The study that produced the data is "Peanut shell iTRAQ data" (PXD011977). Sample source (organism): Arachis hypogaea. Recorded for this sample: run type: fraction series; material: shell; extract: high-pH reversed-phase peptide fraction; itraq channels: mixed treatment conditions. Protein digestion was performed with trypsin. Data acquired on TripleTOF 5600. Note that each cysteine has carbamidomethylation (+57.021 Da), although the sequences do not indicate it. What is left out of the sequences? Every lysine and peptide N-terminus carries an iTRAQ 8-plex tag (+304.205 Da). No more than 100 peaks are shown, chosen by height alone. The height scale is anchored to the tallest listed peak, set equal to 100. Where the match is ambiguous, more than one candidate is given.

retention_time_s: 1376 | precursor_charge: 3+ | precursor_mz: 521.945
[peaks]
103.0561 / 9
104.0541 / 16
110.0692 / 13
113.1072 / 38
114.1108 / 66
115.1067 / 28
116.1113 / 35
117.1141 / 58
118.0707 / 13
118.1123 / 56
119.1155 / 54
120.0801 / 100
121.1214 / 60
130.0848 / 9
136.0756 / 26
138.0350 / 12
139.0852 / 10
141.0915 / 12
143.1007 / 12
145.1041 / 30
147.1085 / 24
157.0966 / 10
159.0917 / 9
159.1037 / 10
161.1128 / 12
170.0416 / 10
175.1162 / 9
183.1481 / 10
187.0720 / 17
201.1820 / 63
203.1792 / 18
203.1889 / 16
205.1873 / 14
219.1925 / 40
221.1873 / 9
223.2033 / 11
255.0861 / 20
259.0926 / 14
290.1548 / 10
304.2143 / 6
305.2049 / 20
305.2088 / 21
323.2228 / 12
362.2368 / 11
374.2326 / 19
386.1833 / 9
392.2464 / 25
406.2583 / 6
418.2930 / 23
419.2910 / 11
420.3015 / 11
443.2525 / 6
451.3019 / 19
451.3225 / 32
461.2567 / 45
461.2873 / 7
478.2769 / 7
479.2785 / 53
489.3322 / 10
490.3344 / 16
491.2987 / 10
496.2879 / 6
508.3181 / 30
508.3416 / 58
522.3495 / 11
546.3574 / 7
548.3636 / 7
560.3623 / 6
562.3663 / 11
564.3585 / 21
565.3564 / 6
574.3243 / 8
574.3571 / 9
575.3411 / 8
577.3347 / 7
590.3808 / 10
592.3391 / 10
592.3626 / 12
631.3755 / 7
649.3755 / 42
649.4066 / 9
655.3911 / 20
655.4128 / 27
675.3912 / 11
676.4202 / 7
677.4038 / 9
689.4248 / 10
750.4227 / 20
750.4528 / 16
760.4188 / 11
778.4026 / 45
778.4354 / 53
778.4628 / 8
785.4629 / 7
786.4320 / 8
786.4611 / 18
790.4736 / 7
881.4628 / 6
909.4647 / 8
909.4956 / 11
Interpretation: SSIGEMFGK, near certain
Formula: C55[13C]14H114N16[15N]2O20S; Matched intensity: 41%; Cleavages seen: 8 of 8; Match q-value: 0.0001; Source protein: Histidine--tRNA ligase, cytoplasmic (Ahy_B04g069120, A0A444ZBR3)
Fragment ions: y1 = 451.3225 | y2 = 508.3416 | y3 = 655.4128 | y4 = 786.4611 | b1 = 392.2464 | b2 = 479.2785 | b3 = 592.3626 | b4 = 649.3755 | b5 = 778.4354 | b6 = 909.4647 | y2-H2O = 490.3344 | b3-H2O = 574.3571 | b4-H2O = 631.3755 | b5-H2O = 760.4188 | a3 = 564.3585 | M immonium = 104.0541 | tag reporter = 113.1072 | tag reporter = 114.1108 | tag reporter = 115.1067 | tag reporter = 116.1113 | tag reporter = 117.1141 | tag reporter = 118.1123 | tag reporter = 119.1155 | tag reporter = 121.1214 | a3 M+1 = 565.3564